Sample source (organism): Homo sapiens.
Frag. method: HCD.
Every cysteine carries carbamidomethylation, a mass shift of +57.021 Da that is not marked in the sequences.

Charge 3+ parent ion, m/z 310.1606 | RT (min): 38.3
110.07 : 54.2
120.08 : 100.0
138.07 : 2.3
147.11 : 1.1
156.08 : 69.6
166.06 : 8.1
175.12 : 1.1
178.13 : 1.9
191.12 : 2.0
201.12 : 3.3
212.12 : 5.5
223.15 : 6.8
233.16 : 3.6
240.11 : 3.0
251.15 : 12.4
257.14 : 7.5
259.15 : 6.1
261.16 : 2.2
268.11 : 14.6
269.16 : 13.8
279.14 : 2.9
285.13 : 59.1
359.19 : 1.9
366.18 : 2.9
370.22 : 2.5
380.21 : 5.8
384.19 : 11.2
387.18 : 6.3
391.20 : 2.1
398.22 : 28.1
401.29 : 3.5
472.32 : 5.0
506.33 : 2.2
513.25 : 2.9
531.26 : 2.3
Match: FHLFDIH (confidence 99%)
Modified residues: none
Formula: C46H61N11O10
Monoisotopic mass: 927.4603 Da
Error: -0.3 ppm
Explained intensity: 84%
Bond coverage: 6 of 6
Source protein: Protein O-mannose kinase (POMK, Q9H5K3)
Location: 304-310
Stretches of unproven order: none
Interpreted peaks:
  120.08 imm F
  156.08 y1
  285.13 b2
  110.07 imm H
  398.22 b3
  269.16 y2
  251.15 y2-18
  384.19 y3
  257.14 a2
  380.21 b3-18
  233.16 LF-28 internal
  513.25 y4-18
  366.18 y3-18
  370.22 a3
  138.07 y1-18
  531.26 y4
  261.16 LF internal
  391.20 y6^2